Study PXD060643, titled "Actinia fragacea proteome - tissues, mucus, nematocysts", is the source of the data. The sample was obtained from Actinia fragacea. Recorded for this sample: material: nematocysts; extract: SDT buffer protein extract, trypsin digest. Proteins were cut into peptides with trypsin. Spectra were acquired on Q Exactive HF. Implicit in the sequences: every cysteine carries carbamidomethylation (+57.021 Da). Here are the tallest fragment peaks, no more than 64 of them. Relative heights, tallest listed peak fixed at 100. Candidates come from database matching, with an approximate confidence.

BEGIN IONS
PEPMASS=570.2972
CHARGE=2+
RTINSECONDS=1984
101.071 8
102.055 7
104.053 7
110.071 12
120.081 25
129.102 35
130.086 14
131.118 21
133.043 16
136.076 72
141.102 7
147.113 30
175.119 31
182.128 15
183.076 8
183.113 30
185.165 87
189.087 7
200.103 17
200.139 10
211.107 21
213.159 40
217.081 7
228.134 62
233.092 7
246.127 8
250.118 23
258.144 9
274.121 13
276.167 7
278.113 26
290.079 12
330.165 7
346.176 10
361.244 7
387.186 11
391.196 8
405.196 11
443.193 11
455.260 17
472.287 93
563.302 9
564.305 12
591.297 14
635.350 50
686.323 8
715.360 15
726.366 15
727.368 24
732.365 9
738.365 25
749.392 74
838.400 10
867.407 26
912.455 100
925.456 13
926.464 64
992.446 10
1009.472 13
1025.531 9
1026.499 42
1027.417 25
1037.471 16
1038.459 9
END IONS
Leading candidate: INYNYPVTR 99%
Modifications: none
Theoretical neutral mass: 1138.5771 Da
Mass error: +2.4 ppm
Backbone bonds with an ion: 7 of 8
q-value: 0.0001
Neutral mass: 1138.580 Da
Order taken from the database: P6-V7
Fragment assignments: 136.076 -> imm Y | 175.119 -> y1 | 200.139 -> a2 | 211.107 -> b2-17 | 228.134 -> b2 | 250.118 -> int(NY-28) | 276.167 -> y2 | 278.113 -> int(NY) | 391.196 -> b3 | 455.260 -> y4-17 | 472.287 -> y4 | 635.350 -> y5 | 732.365 -> y6-17 | 749.392 -> y6 | 912.455 -> y7 | 1009.472 -> y8-17 | 1026.499 -> y8